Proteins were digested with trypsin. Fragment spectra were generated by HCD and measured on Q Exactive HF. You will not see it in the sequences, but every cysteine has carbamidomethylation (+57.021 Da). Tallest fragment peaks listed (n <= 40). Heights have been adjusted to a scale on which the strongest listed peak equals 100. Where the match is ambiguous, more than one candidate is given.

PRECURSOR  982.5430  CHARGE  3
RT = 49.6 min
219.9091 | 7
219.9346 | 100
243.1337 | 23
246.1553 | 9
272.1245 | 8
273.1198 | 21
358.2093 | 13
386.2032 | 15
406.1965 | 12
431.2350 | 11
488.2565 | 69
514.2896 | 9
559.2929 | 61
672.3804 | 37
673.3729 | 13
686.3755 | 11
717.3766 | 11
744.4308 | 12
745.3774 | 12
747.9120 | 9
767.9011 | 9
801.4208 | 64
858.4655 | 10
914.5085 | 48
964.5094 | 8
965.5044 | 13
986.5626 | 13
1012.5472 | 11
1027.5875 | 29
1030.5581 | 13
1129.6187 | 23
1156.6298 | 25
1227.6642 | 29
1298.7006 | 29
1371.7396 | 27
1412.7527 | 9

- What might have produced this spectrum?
  IGSGAPVYLTAVLEYLAAEILELAGNAAR (prob. 0.99)

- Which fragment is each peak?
  246.1553 = y2 | 431.2350 = y4 | 488.2565 = y5 | 559.2929 = y6 | 672.3804 = y7 | 801.4208 = y8 | 914.5085 = y9 | 1027.5875 = y10 | 514.2896 = y10²⁺ | 1156.6298 = y11 | 1227.6642 = y12 | 1298.7006 = y13 | 386.2032 = b5 | 745.3774 = b8 | 858.4655 = b9 | 1030.5581 = b11 | 1129.6187 = b12 | 1371.7396 = b14 | 1012.5472 = b11-H2O | 358.2093 = a5 | 243.1337 = internal-LE | 272.1245 = internal-AAE | 273.1198 = internal-GSGA | 406.1965 = internal-LEY